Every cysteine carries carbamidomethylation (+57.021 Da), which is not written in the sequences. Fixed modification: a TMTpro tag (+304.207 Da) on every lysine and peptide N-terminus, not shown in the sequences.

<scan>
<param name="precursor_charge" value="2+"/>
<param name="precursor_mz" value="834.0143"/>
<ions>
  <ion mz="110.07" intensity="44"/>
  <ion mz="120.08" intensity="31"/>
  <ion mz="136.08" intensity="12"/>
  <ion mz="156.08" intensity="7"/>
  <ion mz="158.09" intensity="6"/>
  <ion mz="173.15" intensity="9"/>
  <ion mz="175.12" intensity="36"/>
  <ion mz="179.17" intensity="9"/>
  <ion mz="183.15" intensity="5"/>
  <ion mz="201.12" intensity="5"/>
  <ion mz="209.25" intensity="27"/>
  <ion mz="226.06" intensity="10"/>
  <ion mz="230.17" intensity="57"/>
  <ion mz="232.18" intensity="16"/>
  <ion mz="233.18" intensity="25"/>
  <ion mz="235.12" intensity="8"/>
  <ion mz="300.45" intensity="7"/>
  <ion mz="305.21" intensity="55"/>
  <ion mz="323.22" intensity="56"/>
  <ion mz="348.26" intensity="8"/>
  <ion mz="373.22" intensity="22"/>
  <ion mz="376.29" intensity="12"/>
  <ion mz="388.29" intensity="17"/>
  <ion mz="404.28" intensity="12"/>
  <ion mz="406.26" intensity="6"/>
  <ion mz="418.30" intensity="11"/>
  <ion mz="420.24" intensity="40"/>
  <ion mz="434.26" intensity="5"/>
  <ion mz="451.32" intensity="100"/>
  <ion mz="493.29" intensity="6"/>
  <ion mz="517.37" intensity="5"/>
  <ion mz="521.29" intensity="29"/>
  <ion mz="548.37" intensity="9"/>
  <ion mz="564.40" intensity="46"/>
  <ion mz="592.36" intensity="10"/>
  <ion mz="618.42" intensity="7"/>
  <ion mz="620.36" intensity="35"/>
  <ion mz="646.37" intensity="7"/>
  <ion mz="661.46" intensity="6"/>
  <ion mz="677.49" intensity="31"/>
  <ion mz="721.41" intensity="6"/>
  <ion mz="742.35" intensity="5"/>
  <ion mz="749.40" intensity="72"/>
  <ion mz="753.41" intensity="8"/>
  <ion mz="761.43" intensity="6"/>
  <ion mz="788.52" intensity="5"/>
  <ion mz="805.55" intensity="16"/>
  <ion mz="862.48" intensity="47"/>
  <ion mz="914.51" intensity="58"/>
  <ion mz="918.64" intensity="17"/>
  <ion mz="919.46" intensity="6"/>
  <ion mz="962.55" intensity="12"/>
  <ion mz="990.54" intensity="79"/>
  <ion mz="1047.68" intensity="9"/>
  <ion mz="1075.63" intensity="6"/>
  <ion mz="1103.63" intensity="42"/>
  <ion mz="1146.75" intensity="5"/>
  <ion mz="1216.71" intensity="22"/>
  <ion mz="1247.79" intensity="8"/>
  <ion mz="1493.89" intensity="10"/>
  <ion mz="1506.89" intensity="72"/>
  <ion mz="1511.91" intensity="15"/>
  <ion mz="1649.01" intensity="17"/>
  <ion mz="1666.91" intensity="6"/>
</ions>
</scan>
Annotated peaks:
- 451.32: y1 +K
- 564.40: y2 +L
- 677.49: y3 +L
- 805.55: y4 +Q
- 918.64: y5 +L
- 1047.68: y6 +E
- 1146.75: y7 +V
- 1247.79: y8 +T
- 420.24: b1 +D
- 521.29: b2 +T
- 620.36: b3 +V
- 749.40: b4 +E
- 862.48: b5 +L
- 990.54: b6 +Q
- 1103.63: b7 +L
- 1216.71: b8 +L
- 788.52: y4-17
- 493.29: a2
- 592.36: a3
- 721.41: a4
- 962.55: a6
- 1075.63: a7
- 201.12: internal-TV
- 305.21: intact tag
Call: DTVELQLLK
Posterior probability: 0.99
PTMs: only the fixed ones | Calculated mass: 1666.0162 Da | Error: -1.3 ppm | Bond coverage: 8 of 8 | Protein match: Pseudouridylate synthase TRUB2, mitochondrial (TRUB2, O95900) | Position in protein: 28-36 | Precursor neutral mass: 1666.014 Da

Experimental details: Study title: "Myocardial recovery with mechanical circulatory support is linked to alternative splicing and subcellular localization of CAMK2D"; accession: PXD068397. Sample organism: Homo sapiens. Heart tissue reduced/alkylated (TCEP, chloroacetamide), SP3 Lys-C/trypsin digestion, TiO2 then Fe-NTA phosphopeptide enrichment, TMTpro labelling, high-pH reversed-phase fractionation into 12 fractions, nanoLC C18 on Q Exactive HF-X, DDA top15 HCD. Protease: trypsin. Run on Q Exactive HF-X. Charge deconvolution was applied to those fragments whose charge was readable.